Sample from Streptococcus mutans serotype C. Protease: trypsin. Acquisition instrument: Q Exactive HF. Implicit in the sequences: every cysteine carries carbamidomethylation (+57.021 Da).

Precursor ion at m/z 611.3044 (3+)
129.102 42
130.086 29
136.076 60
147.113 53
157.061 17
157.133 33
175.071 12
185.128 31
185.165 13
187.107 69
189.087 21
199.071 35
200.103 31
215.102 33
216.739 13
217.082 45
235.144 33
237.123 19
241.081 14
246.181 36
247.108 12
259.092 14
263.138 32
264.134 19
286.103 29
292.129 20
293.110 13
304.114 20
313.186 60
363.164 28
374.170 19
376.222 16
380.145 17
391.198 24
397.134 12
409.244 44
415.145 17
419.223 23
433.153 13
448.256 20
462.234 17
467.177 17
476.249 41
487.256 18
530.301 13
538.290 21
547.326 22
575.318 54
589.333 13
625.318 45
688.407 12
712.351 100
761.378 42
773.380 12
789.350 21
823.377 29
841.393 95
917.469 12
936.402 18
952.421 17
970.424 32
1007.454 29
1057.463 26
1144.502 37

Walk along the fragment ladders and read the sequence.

Charge 3+ and m/z 611.3044 put the neutral mass of the precursor at 1830.891 Da.

y ions read from the C-terminal end; the starting point is water plus a proton (19.018):
y1 147.113: +128.095 = K
y2 246.181: +99.068 = V
y3 409.244: +163.063 = Y
y4 538.290: +129.046 = E
y5 625.318: +87.028 = S
y6 712.351: +87.033 = S
y7 841.393: +129.042 = E
y9 1057.463: +216.070 = a gap (could be D + T, or E + S, in either order)
y10 1144.502: +87.039 = S
What is left from the last y ion to MH+: 687.40 = a gap (residues unknown)

The b series is read from the N-terminus and starts from a proton (1.007):
b2 185.128: +184.121 = a gap (could be A + L/I, in either order)
b3 313.186: +128.058 = Q
b4 476.249: +163.063 = Y
b5 575.318: +99.069 = V
b6 688.407: +113.089 = L/I

These singly charged ions give only part of the sequence: <184.121>QYVLS<216.070>ESSEYVK. L = Leu or Ile.

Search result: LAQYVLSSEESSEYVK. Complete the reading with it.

LA accounts for the 184.121 gap (calc. 184.121).
SE accounts for the 216.070 gap (calc. 216.075).
Total: 1830.889 Da calculated, 1830.891 Da from the precursor.

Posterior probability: 0.99
Peak annotations:
- y1-H2O, 129.102
- y1-NH3, 130.086
- imm Y, 136.076
- y1, 147.113
- internal SS-H2O, 157.061
- a2, 157.133
- internal SS, 175.071
- b2, 185.128
- internal SE-CO, 189.087
- internal SE-H2O, 199.071
- internal AQ, 200.103
- internal SE, 217.082
- internal YV-CO, 235.144
- internal EE-H2O, 241.081
- y2, 246.181
- internal EE, 259.092
- internal YV, 263.138
- internal QY-CO, 264.134
- internal SSE-H2O, 286.103
- internal QY, 292.129
- internal EY, 293.110
- internal SSE, 304.114
- b3, 313.186
- internal AQY, 363.164
- internal YVL, 376.222
- internal SEY, 380.145
- internal QYV, 391.198
- y3, 409.244
- internal SSEE, 433.153
- a4, 448.256
- internal AQYV, 462.234
- internal SSEY, 467.177
- b4, 476.249
- y4, 538.290
- a5, 547.326
- b5, 575.318
- y5, 625.318
- b6, 688.407
- y6, 712.351
- y7-H2O, 823.377
- y7, 841.393
- y8-H2O, 952.421
- y9, 1057.463
- y10, 1144.502
Likely interfering peptide: VDKIVLNMGVGDAVSNAK (3+, m/z 610.67): b2 215.102, y4 419.223, y6 589.333, y8 761.378, y10 917.469